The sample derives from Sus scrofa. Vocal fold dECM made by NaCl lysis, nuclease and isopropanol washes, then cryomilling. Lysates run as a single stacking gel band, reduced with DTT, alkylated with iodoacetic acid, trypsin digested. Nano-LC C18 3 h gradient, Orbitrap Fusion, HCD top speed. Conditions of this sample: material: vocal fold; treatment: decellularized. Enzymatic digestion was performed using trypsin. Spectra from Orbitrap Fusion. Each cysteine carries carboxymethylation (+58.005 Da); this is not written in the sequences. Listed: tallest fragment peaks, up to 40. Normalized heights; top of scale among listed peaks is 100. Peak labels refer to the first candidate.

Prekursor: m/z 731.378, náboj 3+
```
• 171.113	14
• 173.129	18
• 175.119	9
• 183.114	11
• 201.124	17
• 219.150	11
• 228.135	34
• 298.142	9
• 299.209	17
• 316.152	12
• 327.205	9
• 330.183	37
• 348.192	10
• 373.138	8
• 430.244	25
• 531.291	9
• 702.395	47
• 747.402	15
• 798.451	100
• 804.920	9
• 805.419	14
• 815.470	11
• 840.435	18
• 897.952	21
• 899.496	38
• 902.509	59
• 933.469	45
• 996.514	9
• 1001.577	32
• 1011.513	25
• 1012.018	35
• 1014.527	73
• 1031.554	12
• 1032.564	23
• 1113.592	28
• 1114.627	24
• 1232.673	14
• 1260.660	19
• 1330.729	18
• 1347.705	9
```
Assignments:
y1 +R 175.119
y4 +PSA 430.244
y7 +GSK 702.395
y8 +I 815.470
y9 +S 902.509
y10 +V 1001.577
y13 +SEL 1330.729
y14++ +Y 747.402
y15++ +D 804.920
y16++ +A 840.435
y17++ +D 897.952
y18++ +A 933.469
y20++ +GV 1011.513
b2 +AV 171.113
b3 +G 228.135
b4 +V 327.205
y8-NH3 798.451
a4 299.209
int. SI-CO 173.129
int. SI-H2O 183.114
int. SI 201.124
int. ADAD 373.138
y15++ M+1 805.419
y20++ M+1 1012.018
Shortlist:
- AVGVADADYSELVSIGSKPSAR (confidence 99%)
Mods: none | Chemical formula: C94H154N26O34 | Calculated mass: 2191.1121 Da | Backbone bonds with an ion: 14 of 21 | Order taken from the database: A1-V2, S10-L12, G16-K18, P19-A21